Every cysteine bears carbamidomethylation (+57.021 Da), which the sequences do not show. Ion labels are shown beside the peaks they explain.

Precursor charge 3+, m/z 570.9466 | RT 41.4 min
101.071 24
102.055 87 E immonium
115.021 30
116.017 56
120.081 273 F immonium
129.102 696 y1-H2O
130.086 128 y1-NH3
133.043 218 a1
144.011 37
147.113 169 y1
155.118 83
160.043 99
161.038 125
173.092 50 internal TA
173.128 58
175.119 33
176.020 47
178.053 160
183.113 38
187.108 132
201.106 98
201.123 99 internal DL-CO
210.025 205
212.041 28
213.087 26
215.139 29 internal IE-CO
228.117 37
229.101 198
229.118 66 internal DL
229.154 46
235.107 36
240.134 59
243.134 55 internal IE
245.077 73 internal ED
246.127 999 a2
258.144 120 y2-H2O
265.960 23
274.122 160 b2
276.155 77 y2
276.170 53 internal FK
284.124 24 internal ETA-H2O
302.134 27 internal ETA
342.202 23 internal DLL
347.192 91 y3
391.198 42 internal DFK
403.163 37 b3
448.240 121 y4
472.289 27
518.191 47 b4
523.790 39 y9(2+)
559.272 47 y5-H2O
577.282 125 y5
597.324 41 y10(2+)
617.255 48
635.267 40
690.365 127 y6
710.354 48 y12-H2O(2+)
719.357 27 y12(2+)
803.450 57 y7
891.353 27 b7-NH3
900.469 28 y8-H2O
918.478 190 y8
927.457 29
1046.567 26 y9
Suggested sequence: CIEDFKDLLETAEK (very strong, 99%)
Modifications: only the fixed ones | Formula: C74H119N17O27S | Monoisotopic mass: 1709.8182 Da | Error: -0.1 ppm | Bonds covered: 12 of 13 | Measured neutral mass: 1709.818 Da | Residues the ladder does not order: C1-I2

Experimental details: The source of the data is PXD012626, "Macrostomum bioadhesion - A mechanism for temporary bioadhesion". The sample was sourced from Macrostomum lignano. Sample details: strain: DV1; material: adhesive footprints. Proteolytic enzyme: trypsin. Instrument: Q Exactive (fragmentation by HCD).